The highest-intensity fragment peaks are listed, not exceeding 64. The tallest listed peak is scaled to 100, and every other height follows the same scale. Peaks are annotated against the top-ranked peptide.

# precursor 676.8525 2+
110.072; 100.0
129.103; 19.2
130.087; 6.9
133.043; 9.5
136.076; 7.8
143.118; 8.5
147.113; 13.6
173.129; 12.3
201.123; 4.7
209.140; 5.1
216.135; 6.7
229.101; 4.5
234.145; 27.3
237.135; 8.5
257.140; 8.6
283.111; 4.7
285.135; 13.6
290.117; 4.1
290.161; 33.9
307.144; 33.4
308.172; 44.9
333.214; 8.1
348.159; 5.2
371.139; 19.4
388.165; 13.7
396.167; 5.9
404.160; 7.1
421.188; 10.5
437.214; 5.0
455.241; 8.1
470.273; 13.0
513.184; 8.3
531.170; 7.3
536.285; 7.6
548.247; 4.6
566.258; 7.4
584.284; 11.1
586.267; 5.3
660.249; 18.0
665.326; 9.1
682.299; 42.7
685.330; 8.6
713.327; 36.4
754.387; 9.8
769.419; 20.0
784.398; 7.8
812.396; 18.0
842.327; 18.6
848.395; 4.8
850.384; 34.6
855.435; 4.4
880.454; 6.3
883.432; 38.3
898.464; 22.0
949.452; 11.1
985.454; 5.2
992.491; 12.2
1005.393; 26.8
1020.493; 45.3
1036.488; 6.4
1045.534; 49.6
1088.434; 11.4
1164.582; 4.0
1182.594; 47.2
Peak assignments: y1 +K at 147.113, y2 +S at 234.145, y3 +V at 333.214, y4 +H at 470.273, y7 +GLE at 769.419, y8 +E at 898.464, y9 +F at 1045.534, y10 +H at 1182.594, b3 +GIH at 308.172, b4 +F at 455.241, b5 +E at 584.284, b7 +GL at 754.387, b8 +E at 883.432, b9 +H at 1020.493, y1-H2O at 129.103, y1-NH3 at 130.087, y2-H2O at 216.135, y8-H2O at 880.454, y10-H2O at 1164.582, b3-H2O at 290.161, a2 at 143.118, a8 at 855.435, a9 at 992.491, HV-CO internal at 209.140, HV internal at 237.135, HF-CO internal at 257.140, HF internal at 285.135, GLEH internal at 437.214, imm(H) at 110.072
Leading candidate: GIHFEGLEHVSK
Chance of being right: 99%
Mods: none; Elemental formula: C61H93N17O18; Calculated mass: 1351.6884 Da; Bond coverage: 9 of 11; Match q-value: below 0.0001; Stretches of unproven order: G1-I2, G6-L7

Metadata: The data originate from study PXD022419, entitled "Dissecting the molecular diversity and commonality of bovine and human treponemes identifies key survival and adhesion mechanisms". Sample conditions: organism: Treponema phagedenis; material: cell pellet. Proteolytic enzyme: trypsin. Instrument: Q Exactive.